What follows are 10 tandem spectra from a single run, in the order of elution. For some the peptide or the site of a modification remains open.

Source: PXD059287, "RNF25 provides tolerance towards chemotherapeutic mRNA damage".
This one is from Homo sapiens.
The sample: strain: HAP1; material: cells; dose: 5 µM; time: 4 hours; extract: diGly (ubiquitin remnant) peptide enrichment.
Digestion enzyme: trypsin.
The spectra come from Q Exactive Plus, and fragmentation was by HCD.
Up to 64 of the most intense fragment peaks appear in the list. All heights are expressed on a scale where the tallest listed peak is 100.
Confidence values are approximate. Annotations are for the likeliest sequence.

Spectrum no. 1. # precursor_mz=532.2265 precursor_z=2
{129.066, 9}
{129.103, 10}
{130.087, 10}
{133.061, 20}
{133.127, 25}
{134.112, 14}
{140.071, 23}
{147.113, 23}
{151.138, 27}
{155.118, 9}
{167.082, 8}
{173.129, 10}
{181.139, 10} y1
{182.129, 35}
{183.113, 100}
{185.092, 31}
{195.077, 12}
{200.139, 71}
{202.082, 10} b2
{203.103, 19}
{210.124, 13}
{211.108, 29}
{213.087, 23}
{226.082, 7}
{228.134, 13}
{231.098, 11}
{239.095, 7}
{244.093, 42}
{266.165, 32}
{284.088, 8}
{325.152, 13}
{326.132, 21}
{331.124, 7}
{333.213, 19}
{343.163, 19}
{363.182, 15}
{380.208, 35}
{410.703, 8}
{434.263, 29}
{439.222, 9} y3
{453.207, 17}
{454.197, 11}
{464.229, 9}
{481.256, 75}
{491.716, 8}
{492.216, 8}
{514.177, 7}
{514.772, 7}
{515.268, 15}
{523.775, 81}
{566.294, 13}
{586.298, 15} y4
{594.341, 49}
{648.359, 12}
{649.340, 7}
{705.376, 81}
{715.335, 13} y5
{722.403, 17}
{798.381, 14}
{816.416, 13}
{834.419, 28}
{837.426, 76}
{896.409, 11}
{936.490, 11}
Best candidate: SNM(+15.99)EFEER(+6.02) - 0.70; alternatively other - 0.30

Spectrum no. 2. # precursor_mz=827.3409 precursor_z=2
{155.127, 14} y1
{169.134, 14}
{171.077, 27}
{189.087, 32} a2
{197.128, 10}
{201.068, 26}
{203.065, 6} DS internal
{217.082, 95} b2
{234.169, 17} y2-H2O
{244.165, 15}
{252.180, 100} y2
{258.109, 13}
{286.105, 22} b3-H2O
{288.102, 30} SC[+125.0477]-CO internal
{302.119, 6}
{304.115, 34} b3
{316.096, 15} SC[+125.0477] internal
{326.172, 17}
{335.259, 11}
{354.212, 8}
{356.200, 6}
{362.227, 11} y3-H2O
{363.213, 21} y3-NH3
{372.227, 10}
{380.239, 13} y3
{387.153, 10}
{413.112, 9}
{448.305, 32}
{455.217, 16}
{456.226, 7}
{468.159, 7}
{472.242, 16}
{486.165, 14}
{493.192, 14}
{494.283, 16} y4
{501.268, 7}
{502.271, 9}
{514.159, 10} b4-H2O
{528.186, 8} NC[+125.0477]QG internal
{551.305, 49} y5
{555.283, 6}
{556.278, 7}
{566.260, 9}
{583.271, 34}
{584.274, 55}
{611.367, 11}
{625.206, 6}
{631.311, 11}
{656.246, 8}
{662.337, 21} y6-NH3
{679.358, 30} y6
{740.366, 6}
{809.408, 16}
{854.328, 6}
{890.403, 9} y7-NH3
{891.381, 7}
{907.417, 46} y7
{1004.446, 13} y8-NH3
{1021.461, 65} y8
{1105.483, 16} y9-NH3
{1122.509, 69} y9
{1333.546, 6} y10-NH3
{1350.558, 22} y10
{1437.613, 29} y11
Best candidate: TDSC[+125.0477]TNC[+125.0477]QGNQPK[+8.0142] - 0.90
Taxon: Homo sapiens

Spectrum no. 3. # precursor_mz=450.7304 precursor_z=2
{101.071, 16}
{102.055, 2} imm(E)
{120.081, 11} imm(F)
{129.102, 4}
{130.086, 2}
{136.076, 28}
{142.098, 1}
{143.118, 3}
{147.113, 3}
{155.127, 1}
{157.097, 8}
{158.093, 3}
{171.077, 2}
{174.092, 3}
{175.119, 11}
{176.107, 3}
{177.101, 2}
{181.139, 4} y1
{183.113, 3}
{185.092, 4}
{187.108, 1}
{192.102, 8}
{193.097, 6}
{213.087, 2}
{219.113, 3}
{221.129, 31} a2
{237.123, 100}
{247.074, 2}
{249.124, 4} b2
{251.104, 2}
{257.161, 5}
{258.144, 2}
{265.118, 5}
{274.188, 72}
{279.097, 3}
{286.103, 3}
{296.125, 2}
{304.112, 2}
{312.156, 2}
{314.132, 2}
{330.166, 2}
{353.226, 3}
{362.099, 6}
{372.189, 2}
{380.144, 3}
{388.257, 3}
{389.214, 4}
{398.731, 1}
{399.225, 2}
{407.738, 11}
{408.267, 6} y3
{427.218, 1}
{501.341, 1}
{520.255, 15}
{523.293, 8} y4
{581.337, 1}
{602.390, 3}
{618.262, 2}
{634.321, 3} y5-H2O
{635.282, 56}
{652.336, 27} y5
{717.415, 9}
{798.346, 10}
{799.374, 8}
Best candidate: TFEDNIR(+6.02) - 0.55; alternatively other - 0.45

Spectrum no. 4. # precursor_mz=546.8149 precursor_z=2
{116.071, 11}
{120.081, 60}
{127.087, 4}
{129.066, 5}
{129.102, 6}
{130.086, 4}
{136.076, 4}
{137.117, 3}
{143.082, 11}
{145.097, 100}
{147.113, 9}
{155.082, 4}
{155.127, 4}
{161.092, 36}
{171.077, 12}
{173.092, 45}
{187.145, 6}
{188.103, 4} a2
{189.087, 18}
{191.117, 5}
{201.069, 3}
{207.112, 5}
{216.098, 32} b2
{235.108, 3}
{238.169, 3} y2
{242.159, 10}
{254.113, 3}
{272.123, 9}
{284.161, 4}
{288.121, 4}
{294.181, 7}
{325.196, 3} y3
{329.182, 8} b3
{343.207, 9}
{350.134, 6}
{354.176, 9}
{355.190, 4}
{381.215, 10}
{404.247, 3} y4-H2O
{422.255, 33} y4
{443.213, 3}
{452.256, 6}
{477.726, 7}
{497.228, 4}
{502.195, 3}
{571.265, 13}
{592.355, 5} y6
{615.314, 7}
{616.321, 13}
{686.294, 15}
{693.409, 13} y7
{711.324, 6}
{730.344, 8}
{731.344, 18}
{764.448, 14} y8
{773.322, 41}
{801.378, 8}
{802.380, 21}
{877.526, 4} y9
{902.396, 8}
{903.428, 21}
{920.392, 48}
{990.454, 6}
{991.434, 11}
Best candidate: TNLATGIPSSK(+4.03) - 0.90
Precursor error: +2.6 ppm
Taxon: Homo sapiens
Order taken from the database: T1-N2, G6-I7, S10-K11

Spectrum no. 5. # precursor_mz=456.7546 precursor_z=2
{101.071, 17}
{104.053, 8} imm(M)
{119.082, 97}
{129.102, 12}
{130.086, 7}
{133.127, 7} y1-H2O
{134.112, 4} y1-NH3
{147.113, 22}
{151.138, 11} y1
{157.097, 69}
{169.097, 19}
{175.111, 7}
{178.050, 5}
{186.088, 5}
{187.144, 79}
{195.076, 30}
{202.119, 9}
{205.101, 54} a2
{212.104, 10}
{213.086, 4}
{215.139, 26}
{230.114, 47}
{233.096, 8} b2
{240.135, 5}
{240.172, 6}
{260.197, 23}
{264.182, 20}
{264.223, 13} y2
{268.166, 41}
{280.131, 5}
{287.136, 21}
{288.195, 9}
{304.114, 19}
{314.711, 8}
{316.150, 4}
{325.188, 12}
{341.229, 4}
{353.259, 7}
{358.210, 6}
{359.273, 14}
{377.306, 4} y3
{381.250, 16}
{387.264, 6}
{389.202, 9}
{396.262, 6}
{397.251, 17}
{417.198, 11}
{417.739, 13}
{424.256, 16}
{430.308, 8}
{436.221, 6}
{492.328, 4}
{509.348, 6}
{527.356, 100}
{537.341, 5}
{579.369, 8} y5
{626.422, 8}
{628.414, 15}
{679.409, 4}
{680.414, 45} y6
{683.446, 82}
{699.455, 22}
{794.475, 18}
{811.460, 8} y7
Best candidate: TMTSDILK(+4.03) - 0.90
Precursor error: +1.2 ppm
Taxon: Homo sapiens
Order taken from the database: S4-D5

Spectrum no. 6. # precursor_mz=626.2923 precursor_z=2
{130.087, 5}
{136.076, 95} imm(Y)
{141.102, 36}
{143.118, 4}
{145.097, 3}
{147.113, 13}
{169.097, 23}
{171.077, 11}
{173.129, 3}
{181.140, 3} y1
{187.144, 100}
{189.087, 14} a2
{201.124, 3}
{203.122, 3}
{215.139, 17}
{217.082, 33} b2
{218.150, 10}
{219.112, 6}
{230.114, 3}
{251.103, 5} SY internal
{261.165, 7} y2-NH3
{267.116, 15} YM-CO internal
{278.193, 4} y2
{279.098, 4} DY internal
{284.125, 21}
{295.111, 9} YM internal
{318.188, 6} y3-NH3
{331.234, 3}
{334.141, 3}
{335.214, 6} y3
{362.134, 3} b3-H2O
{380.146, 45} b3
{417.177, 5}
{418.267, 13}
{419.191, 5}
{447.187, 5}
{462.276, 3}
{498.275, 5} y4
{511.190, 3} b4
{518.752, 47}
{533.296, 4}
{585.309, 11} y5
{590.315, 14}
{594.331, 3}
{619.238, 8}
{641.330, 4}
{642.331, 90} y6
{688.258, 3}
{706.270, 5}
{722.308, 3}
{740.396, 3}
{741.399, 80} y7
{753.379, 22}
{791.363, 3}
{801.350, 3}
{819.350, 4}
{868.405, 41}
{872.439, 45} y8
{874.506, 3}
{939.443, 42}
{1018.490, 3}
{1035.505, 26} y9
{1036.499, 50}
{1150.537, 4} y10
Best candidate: TDYMVGSYGPR(+6.02) - 0.99
Precursor error: +0.3 ppm
Taxon: Homo sapiens
Order taken from the database: none

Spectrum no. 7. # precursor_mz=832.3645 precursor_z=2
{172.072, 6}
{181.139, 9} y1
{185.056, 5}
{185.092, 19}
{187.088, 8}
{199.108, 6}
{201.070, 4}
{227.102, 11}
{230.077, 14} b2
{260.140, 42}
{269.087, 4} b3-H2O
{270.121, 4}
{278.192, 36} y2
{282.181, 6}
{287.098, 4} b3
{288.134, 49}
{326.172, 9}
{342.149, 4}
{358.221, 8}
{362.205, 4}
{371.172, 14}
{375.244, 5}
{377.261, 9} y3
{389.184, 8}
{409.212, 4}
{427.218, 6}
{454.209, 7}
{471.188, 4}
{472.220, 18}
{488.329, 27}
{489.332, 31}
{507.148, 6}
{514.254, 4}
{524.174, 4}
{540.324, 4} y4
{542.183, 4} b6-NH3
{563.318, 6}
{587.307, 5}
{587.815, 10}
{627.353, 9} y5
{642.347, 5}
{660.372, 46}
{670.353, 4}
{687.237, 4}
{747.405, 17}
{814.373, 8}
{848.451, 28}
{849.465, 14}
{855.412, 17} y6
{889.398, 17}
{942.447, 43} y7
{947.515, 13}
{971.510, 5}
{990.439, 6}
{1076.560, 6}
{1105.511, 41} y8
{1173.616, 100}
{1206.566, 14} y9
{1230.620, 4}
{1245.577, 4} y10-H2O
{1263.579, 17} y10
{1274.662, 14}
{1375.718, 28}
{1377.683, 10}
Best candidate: DNGNGTYSC[+125.0477]SYVPR[+6.0201] - 0.90
Taxon: Homo sapiens

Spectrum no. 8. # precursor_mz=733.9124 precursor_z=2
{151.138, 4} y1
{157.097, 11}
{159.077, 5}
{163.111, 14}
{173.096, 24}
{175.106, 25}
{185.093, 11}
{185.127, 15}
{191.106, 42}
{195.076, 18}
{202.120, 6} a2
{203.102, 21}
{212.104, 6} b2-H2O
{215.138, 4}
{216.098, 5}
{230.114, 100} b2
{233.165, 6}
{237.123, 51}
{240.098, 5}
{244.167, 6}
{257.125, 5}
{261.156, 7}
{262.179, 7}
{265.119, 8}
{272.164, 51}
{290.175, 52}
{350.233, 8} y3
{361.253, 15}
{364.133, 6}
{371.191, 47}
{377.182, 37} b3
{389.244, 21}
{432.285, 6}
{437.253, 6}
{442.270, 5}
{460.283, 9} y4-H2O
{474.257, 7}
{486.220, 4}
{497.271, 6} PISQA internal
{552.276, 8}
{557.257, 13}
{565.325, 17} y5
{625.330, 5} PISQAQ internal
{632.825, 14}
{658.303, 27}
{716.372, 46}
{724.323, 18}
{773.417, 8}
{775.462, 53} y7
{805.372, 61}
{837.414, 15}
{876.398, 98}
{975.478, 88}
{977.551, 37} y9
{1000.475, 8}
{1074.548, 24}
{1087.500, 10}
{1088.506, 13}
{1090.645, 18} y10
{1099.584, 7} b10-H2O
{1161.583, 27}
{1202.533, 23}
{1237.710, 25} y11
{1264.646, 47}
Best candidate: TQFLTTPISQAQK(+4.03) - 0.99
Precursor error: +1.6 ppm
Taxon: Homo sapiens
Order taken from the database: T1-Q2, P7-I8, S9-Q10, A11-Q12

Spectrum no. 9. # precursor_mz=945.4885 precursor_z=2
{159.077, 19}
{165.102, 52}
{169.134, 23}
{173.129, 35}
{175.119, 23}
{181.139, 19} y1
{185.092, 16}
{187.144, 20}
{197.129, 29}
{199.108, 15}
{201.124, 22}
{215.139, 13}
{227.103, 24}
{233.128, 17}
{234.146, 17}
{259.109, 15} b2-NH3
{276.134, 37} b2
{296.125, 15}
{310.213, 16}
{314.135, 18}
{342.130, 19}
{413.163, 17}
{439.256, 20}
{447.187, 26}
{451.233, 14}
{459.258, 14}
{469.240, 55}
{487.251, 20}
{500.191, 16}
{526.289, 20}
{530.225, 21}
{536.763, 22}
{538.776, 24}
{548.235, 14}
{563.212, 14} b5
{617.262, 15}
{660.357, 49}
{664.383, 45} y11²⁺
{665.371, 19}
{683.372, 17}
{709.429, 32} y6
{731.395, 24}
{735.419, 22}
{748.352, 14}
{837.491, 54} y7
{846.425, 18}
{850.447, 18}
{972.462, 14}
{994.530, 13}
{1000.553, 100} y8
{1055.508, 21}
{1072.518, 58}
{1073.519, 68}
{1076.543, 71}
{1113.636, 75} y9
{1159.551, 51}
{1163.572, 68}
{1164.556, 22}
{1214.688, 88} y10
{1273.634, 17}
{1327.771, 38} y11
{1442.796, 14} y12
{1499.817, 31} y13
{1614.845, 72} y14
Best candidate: FQDGDLTLYQSNTILR(+6.02) - 0.99
Precursor error: -0.1 ppm
Taxon: Homo sapiens
Order taken from the database: F1-Q2, S11-L15

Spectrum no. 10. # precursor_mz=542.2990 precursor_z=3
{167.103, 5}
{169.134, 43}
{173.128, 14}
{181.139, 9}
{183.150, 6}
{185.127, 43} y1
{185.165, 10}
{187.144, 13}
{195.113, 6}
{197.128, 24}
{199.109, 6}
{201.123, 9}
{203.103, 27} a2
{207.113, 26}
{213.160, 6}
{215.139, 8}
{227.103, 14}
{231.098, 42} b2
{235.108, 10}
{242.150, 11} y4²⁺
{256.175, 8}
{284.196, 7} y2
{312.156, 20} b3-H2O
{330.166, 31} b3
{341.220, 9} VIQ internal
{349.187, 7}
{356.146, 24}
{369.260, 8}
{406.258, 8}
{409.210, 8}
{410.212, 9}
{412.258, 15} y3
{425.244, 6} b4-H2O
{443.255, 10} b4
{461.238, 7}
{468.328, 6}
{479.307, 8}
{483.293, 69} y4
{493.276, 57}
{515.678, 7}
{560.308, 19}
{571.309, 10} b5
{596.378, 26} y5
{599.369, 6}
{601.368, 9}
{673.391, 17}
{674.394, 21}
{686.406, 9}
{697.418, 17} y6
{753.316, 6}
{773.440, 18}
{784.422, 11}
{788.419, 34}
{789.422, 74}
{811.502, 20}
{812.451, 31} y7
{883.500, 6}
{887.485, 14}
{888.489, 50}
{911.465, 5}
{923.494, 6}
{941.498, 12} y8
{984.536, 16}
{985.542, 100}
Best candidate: TEVIQLEDTLAQVR(+10.01) - 0.99
Precursor error: +2.7 ppm
Order taken from the database: T1-E2